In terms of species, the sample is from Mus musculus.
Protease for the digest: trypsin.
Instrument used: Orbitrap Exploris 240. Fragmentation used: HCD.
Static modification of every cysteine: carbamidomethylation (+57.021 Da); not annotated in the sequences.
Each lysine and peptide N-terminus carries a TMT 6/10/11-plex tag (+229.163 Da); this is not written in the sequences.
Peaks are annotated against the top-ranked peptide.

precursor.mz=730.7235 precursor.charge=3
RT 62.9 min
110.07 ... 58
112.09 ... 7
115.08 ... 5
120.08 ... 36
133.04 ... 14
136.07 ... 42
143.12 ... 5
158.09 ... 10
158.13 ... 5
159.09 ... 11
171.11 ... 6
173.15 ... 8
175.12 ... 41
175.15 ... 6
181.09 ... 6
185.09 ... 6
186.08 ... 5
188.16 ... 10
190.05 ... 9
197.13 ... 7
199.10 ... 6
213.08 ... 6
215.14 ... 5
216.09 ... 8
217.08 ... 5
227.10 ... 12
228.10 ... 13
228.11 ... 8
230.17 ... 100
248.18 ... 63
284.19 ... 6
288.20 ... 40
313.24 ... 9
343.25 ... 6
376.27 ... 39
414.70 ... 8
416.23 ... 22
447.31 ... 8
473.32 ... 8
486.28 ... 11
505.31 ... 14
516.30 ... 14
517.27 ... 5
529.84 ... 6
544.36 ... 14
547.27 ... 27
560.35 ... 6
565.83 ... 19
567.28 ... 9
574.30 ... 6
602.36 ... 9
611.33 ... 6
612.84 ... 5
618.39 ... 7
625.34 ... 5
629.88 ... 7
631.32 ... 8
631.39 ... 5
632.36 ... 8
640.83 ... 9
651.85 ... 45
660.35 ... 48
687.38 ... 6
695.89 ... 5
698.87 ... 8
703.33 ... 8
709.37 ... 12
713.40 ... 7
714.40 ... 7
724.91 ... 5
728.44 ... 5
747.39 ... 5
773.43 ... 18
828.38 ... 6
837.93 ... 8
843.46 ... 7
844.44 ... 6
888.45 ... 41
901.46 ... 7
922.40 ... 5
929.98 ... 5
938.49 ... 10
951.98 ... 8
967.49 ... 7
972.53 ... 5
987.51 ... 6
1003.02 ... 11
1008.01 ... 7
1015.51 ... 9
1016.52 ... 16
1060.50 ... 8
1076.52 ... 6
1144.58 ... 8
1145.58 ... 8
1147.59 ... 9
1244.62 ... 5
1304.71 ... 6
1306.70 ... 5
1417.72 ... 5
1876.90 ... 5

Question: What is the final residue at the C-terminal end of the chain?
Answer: R, that is, arginine.

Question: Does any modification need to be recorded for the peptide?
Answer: Yes, it carries deamidation on N6.

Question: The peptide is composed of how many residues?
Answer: The peptide has 15 residues.

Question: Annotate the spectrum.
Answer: {"y1+": 175.12, "y2+": 288.20, "y4+": 516.30, "y7++": 565.83, "y9++": 651.85, "y10+": 1417.72, "y10++": 709.37, "b2+": 416.23, "b3+": 547.27, "b4+": 660.35, "b5+": 773.43, "b6+": 888.45, "b8+": 1060.50, "b11++": 837.93, "b13++": 951.98, "y1-NH3+": 158.09, "a4+": 632.36, "imm. R-NH3": 112.09, "cleaved tag": 230.17}

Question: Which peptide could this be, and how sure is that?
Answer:
- GEMLLN[Deamidated]GDKQEVEIR, probability 0.99

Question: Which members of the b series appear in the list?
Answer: b2, b3, b4, b5, b6, b8, b11 and b13.

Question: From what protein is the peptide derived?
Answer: Queuosine 5'-phosphate N-glycosylase/hydrolase (QNG1, G3X8U3), residues 263 to 277.

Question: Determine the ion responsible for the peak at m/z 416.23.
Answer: m/z 416.23 is labelled b2+, which refers to the first 2 residues (GE), charge 1+.